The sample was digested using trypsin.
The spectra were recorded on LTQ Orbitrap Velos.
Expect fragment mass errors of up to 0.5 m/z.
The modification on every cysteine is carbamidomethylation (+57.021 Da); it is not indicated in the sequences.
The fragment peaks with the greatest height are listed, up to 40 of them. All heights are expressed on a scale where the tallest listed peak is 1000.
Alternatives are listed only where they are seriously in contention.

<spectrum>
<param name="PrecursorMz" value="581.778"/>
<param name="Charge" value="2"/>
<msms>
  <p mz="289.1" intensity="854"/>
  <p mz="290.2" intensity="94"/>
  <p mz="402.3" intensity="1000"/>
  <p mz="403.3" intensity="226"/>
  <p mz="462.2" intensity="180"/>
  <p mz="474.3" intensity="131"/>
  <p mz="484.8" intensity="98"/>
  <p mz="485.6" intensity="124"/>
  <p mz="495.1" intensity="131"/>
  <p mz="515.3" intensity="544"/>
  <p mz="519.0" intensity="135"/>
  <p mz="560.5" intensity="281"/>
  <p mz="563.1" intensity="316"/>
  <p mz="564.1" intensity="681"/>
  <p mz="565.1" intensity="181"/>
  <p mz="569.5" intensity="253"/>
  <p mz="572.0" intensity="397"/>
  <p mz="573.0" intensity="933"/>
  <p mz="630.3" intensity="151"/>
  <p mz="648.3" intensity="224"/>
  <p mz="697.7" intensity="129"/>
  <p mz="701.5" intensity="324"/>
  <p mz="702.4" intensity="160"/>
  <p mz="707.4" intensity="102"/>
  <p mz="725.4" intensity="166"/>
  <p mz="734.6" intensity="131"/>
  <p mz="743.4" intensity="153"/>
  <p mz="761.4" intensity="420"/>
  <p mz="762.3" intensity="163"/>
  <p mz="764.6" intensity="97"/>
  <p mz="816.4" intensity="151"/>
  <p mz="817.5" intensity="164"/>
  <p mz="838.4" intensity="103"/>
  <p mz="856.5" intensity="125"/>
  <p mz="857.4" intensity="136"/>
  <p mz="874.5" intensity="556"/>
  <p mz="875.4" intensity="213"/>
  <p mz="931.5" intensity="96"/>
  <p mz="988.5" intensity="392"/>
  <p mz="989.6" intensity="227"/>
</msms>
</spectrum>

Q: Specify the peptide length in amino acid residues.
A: Length: 11 residues.

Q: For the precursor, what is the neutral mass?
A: With 1.00728 as the proton mass, (m/z − 1.00728) × 2 = 1161.541 Da.

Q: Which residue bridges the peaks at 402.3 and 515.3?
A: A residue mass of 113.1, that of leucine or isoleucine (L/I), matches the observed gap of 113.0.

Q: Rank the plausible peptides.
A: SSGDDWLIGGR (prob. 99%)

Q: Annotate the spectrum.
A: y3 289.1 | y4 402.3 | y5 515.3 | y6 701.5 | y7 816.4 | y9 988.5 | y9^2+ 495.1 | b5 462.2 | b6 648.3 | b7 761.4 | b8 874.5 | b6-18 630.3 | b7-18 743.4 | b8-18 856.5 | y8 or b9 931.5 | parent-18^2+ 573.0 | y4 iso1 403.3 | y6 iso1 702.4 | b7 iso1 762.3 | b8 iso1 875.4 | y9 iso1 989.6

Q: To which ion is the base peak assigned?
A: The peak at m/z 402.3 is assigned to y4, which represents the last 4 residues (IGGR), charge 1+.

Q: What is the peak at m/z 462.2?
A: m/z 462.2 corresponds to b5, i.e. the first 5 residues (SSGDD), charge 1+.